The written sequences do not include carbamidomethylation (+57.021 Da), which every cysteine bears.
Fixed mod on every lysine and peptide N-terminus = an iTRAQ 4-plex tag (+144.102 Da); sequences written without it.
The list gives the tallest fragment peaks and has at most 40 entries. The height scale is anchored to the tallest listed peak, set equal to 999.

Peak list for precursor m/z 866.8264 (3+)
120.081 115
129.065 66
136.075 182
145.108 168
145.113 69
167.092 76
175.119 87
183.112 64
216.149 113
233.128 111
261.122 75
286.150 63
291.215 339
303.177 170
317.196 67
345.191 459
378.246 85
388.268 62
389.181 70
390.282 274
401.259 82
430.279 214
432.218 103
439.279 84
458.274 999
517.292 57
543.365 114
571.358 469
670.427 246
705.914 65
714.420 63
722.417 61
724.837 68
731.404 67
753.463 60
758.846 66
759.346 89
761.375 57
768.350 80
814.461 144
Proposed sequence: AELLVTEAPSKPITVTVEEQR [99%]
Modified residues: only the fixed ones
Calculated monoisotopic mass: 2597.4520 Da
Explained intensity: 63%
Backbone bonds with an ion: 12 of 20
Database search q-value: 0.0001
Source protein: Basement membrane-specific heparan sulfate proteoglycan core protein (HSPG2, P98160)
Residues: 1759-1779
Marked peaks: 175.119 is y1, 303.177 is y2, 432.218 is y3, 761.375 is y6, 722.417 is y11++, 814.461 is y13++, 216.149 is b1, 345.191 is b2, 458.274 is b3, 571.358 is b4, 670.427 is b5, 714.420 is b11++, 286.150 is y2-NH3, 753.463 is b6-H2O, 705.914 is b11-NH3++, 317.196 is a2, 430.279 is a3, 543.365 is a4, 145.108 is intact tag

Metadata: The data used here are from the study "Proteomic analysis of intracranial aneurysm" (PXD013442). Source species: Homo sapiens. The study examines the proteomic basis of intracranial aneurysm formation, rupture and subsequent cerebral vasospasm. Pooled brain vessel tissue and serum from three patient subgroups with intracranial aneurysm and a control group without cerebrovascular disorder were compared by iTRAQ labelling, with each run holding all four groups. Recorded for this sample: material: brain vessel tissue; groups in itraq mix: control and three intracranial aneurysm subgroups (pooled). The digesting enzyme was trypsin. Peptides were fragmented with HCD and the spectra were recorded on LTQ Orbitrap.